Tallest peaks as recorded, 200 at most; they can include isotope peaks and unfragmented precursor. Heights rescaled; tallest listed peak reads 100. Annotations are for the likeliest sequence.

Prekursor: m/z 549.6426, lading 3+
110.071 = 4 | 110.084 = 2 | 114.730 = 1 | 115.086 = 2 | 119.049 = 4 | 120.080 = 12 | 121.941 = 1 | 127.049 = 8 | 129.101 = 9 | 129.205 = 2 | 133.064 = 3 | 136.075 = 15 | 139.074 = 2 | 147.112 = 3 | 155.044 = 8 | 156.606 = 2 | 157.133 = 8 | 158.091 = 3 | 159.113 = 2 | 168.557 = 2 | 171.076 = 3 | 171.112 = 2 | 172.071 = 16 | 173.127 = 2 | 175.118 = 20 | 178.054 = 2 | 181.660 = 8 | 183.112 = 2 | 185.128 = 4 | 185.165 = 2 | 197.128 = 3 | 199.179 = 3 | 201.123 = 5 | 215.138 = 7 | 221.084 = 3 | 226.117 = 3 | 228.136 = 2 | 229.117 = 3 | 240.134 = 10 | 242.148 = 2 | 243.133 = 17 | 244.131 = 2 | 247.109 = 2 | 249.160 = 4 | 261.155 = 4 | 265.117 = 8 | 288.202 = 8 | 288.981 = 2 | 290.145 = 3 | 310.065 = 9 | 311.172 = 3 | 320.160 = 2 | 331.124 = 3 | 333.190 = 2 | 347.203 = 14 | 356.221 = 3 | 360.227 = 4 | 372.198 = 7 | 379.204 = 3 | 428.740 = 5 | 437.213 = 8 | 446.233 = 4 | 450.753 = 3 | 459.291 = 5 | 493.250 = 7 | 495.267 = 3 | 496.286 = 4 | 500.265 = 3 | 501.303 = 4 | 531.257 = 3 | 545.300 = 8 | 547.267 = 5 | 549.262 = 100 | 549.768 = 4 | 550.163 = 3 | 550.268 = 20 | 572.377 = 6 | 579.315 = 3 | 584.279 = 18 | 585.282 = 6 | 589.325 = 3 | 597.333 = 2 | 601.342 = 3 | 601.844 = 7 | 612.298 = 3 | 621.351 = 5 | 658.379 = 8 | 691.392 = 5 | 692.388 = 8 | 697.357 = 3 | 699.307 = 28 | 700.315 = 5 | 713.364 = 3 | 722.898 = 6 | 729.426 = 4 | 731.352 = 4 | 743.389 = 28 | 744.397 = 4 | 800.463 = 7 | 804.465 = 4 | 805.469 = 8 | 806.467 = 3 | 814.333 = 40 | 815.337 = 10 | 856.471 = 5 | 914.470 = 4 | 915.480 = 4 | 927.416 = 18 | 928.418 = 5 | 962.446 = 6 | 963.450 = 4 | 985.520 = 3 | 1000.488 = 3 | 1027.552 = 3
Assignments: 129.101 y1-H2O+, 136.075 immonium Y, 147.112 y1+, 226.117 b3-NH3+, 240.134 b6-NH3++, 244.131 y2-NH3+, 261.155 y2+, 360.227 y3+, 379.204 b5-H2O+, 459.291 y4+, 496.286 b6+, 572.377 y5+, 597.333 b7+, 962.446 b10+, 963.450 b10+ isotope
Putative peptide: KGGPGVTYSDLLVVNK
Confidence: 90%
Chemical formula: C74H123N19O23 | Calculated mass: 1645.9039 Da | Precursor error: +1.2 ppm | Backbone bonds with an ion: 8 of 15 | Source protein: Urease accessory protein UreG (ureG, P9WFE3) | Measured neutral mass: 1645.906 Da

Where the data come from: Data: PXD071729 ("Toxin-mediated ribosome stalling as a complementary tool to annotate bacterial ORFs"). The sample material stems from Mycobacterium tuberculosis H37Rv. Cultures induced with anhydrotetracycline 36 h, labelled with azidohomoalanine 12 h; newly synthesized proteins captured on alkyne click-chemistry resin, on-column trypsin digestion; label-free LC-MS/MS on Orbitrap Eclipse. Proteolysis: trypsin. The peptides were measured on Orbitrap Eclipse.